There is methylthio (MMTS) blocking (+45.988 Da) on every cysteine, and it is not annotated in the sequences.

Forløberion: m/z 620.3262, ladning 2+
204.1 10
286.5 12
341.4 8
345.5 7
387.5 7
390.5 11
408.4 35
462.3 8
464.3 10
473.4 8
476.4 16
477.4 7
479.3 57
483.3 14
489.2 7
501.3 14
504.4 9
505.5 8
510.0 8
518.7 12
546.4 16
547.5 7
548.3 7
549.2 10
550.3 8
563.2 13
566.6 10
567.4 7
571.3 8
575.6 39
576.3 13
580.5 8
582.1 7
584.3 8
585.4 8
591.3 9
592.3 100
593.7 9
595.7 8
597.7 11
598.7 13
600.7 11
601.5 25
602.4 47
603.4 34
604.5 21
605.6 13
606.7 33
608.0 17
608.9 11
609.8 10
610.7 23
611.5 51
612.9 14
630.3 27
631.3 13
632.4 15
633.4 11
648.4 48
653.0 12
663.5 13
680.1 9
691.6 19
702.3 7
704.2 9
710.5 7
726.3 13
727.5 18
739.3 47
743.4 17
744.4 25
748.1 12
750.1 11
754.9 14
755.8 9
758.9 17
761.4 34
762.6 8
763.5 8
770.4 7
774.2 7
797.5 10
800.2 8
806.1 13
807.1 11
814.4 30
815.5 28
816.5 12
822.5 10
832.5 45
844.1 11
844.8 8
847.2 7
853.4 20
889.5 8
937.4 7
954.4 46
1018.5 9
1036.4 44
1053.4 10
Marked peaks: 204.1: y2 +NA, 408.4: y4 +GF, 479.3: y5 +A, 592.3: y6 +L, 739.3: y7 +F, 853.4: y8 +N, 954.4: y9 +T, 1053.4: y10 +V, 501.3: b5, 648.4: b6 +F, 761.4: b7 +L, 832.5: b8 +A, 889.5: b9 +G, 1036.4: b10 +F, 462.3: y5-NH3, 937.4: y9-NH3, 483.3: b5-H2O, 630.3: b6-H2O, 743.4: b7-H2O, 744.4: b7-NH3, 814.4: b8-H2O, 1018.5: b10-H2O, 473.4: a5, 611.5: parent-H2O²⁺, 762.6: b7 isotope
Sequences that fit:
* SVVTNFLAGFNA (probable, 90%)
PTMs: none | Precursor mass error: +6.7 ppm | Explained intensity: 43% | Protein: ATP synthase subunit alpha (BEMITA_LOCUS592, A0A9N9ZZH8) | Residues: 540-551 | Protein's organism: Bemisia tabaci

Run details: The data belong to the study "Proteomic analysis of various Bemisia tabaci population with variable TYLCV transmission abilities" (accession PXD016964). Sample origin: Bemisia tabaci. Recorded for this sample: material: whole adult insects; medium: cotton seedlings. The proteins underwent trypsin digestion. Mass spectrometer used: LTQ Orbitrap Velos. Expect fragment mass errors of up to 0.5 m/z.